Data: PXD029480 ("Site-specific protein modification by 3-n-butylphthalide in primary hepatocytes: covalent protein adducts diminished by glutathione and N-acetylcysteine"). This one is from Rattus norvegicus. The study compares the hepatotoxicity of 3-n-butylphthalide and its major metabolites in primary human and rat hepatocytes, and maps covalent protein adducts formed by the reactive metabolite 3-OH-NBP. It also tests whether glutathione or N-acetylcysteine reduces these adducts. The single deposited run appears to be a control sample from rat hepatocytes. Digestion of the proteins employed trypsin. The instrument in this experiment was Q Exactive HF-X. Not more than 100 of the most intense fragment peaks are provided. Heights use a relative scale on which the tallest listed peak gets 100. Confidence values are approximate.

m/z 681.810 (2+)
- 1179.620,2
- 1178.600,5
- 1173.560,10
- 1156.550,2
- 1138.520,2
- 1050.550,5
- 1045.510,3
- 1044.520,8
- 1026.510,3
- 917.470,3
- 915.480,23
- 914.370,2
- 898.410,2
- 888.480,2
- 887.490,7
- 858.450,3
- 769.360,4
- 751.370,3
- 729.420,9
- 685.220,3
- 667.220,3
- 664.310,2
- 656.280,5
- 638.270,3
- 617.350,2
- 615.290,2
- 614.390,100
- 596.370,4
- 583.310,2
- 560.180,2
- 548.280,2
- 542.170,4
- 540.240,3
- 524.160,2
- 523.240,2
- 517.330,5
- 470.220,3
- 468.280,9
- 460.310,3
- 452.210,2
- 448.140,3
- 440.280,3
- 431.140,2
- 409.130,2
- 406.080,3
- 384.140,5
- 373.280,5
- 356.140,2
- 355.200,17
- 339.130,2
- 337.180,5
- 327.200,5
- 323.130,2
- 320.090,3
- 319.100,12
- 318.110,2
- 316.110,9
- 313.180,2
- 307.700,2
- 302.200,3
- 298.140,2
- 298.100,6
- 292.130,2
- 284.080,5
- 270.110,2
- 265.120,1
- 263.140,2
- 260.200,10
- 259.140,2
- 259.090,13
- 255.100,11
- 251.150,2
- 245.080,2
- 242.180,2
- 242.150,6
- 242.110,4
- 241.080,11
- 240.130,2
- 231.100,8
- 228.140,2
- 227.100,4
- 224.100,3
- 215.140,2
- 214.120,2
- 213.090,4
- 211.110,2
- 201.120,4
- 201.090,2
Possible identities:
1) [Acetyl]-M[Oxidation]EEGEDPGSLIK (high)
Monoisotopic mass: 1361.6021 Da
Cleavages seen: 10 of 11
Protein match: Transmembrane protein 205 (Tmem205, A6JNV8)
Position in protein: 1-12
Taxon: Rattus norvegicus
Order not shown by the fragments: I11-K12
Labelled peaks: 260.20 -> y2 | 373.28 -> y3 | 460.31 -> y4 | 517.33 -> y5 | 614.39 -> y6 | 307.70 -> y6^2 | 729.42 -> y7 | 858.45 -> y8 | 915.48 -> y9 | 1044.52 -> y10 | 1173.56 -> y11 | 319.10 -> b2 | 448.14 -> b3 | 596.37 -> y6-H2O | 1026.51 -> y10-H2O | 1156.55 -> y11-NH3 | 255.10 -> b2-CH4SO | 384.14 -> b3-CH4SO | 270.11 -> internal DPG | 355.20 -> internal PGSL | 431.14 -> internal EGED | 468.28 -> internal PGSLI